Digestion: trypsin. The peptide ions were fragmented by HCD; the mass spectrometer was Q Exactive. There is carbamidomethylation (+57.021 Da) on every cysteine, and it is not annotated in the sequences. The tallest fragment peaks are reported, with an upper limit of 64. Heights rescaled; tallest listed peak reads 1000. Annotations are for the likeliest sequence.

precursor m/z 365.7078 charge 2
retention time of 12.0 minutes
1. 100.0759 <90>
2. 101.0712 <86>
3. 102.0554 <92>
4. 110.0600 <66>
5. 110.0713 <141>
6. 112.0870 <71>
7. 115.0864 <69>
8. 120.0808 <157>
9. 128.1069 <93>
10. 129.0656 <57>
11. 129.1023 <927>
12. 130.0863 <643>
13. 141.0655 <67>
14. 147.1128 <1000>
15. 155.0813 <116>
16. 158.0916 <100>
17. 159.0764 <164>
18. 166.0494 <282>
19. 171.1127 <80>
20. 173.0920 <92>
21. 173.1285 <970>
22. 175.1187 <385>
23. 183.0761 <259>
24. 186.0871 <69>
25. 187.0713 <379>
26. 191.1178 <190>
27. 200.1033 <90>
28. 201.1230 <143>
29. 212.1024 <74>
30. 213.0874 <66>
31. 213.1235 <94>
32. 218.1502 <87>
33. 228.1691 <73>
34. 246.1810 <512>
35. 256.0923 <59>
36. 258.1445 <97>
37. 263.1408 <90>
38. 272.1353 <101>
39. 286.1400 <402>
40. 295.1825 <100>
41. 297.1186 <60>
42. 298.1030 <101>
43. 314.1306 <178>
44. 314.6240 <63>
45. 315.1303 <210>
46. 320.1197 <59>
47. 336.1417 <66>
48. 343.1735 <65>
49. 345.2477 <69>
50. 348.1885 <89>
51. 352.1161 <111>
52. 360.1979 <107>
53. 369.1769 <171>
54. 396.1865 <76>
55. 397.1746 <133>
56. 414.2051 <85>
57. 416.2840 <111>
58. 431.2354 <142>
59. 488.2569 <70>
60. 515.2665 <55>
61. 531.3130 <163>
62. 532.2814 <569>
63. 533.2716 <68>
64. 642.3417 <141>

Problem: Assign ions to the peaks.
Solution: 147.1128 -> y(1); 246.1810 -> y(2); 345.2477 -> y(3); 416.2840 -> y(4); 531.3130 -> y(5); 200.1033 -> b(2); 315.1303 -> b(3); 129.1023 -> y(1)-H2O; 130.0863 -> y(1)-NH3; 228.1691 -> y(2)-H2O; 642.3417 -> y(6)-NH3; 183.0761 -> b(2)-NH3; 297.1186 -> b(3)-H2O; 298.1030 -> b(3)-NH3; 286.1400 -> DAV internal; 101.0712 -> Q immonium

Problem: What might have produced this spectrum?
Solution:
1. AQDAVVK (prob. 98%)

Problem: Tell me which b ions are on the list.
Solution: b2 and b3.

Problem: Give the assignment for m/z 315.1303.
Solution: The ion b(3) accounts for m/z 315.1303: the first 3 residues (AQD), charge 1+.

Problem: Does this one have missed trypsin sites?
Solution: No site was missed.

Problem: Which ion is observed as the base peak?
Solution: The annotation at m/z 147.1128 is y(1), which stands for the last residue (K), charge 1+.